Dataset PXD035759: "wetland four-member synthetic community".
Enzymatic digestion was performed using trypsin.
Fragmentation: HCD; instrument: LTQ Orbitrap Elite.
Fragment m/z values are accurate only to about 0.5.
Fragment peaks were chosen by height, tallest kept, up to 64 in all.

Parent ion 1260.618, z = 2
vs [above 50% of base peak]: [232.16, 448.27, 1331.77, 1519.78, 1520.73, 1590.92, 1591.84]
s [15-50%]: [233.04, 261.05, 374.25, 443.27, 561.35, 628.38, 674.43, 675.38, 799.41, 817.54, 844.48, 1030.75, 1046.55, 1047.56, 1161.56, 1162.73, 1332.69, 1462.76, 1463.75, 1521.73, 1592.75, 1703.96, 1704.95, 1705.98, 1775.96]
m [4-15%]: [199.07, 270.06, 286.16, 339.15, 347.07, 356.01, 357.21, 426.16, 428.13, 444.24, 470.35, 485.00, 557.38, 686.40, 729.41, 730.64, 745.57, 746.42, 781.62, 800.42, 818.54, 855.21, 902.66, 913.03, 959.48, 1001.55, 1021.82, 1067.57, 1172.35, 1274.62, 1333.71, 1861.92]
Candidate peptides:
#1 EMLSPTSAIAGMGLDSDVALITDGR, probability 99%
Mods: none; Share of listed intensity explained: 75%; Backbone bonds with an ion: 21 of 24; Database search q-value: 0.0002; Organism: Ruminiclostridium cellulolyticum; Precursor neutral mass: 2519.221 Da
Matched peaks: [(232.16, "y2"), (261.05, "b2"), (347.07, "y3"), (357.21, "b3-17"), (374.25, "b3"), (443.27, "b4-18"), (448.27, "y4"), (561.35, "y5"), (674.43, "y6"), (675.38, "y6 iso1"), (729.41, "b7-17"), (745.57, "y7"), (746.42, "b7"), (799.41, "b8-18"), (800.42, "b8-18 iso1"), (817.54, "b8"), (818.54, "b8 iso1"), (844.48, "y8"), (959.48, "y9"), (1001.55, "b10"), (1030.75, "y21(2+)"), (1046.55, "y10"), (1047.56, "y10 iso1"), (1161.56, "y11"), (1274.62, "y12"), (1331.77, "y13"), (1332.69, "y13 iso1"), (1462.76, "y14"), (1463.75, "y14 iso1"), (1519.78, "y15"), (1520.73, "y15 iso1"), (1590.92, "y16"), (1591.84, "y16 iso1"), (1703.96, "y17"), (1704.95, "y17 iso1"), (1775.96, "b18"), (1861.92, "y19")]